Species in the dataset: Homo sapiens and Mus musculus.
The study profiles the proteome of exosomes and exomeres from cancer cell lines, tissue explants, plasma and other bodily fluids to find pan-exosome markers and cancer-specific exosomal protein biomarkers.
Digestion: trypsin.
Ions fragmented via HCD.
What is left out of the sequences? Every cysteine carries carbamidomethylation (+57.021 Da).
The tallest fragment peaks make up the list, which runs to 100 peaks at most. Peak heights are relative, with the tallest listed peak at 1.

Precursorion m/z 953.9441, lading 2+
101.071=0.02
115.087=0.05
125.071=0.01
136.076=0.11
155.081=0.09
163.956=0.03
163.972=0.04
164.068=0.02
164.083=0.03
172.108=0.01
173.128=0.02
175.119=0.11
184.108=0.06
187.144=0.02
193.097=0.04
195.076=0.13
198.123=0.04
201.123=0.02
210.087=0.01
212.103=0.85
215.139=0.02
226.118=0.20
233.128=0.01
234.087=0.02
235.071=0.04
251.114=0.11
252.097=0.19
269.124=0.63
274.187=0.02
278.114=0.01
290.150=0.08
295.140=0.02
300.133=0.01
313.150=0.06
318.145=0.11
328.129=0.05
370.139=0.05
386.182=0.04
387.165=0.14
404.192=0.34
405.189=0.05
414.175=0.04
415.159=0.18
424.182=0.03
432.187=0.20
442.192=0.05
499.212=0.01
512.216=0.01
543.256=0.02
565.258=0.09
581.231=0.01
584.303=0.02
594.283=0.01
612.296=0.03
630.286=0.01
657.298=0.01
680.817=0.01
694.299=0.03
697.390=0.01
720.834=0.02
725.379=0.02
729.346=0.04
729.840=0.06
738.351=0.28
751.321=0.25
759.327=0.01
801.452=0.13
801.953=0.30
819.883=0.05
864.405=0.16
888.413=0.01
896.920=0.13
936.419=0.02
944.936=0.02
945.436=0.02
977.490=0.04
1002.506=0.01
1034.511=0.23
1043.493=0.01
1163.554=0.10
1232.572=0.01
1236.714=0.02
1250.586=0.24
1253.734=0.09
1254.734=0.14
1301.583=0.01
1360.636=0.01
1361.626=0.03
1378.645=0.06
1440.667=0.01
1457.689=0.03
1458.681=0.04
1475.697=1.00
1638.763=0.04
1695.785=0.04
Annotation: imm Q = 101.071 | imm Y = 136.076 | int. PG = 155.081 | y1 = 175.119 | a2 = 184.108 | b2-NH3 = 195.076 | int. PQ-CO = 198.123 | b2 = 212.103 | int. PQ = 226.118 | b3-H2O = 251.114 | b3-NH3 = 252.097 | b3 = 269.124 | y2 = 274.187 | int. PQS-H2O = 295.140 | int. PQS = 313.150 | int. PGY = 318.145 | a4 = 404.192 | b4-H2O = 414.175 | b4-NH3 = 415.159 | b4 = 432.187 | int. PQSE = 442.192 | int. PQSEG = 499.212 | b5-NH3 = 512.216 | int. PGYPQ = 543.256 | y4 = 565.258 | int. PQSEGL = 612.296 | int. PGYPQS = 630.286 | b6 = 657.298 | y12-H2O++ = 680.817 | y5 = 694.299 | y13-H2O++ = 729.346 | y13-NH3++ = 729.840 | y13++ = 738.351 | y6 = 751.321 | y14++ = 819.883 | y7 = 864.405 | y16-NH3++ = 888.413 | y16++ = 896.920 | precursor-H2O++ = 944.936 | precursor-NH3++ = 945.436 | y8 = 977.490 | y9 = 1034.511 | y10 = 1163.554 | y11-H2O = 1232.572 | y11 = 1250.586 | y12-H2O = 1360.636 | y12-NH3 = 1361.626 | y12 = 1378.645 | y13-H2O = 1457.689 | y13-NH3 = 1458.681 | y13 = 1475.697 | y14 = 1638.763 | y15 = 1695.785
Peptide matches: {"NPGYPQSEGLLGECMVR": "99%"}
Molecular formula: C80H127N23O27S2
Precursor error: +1.2 ppm
Cleavages seen: 15 of 16
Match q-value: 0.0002
Protein's organism: Mus musculus
Measured neutral mass: 1905.874 Da
Order not shown by the fragments: C14-M15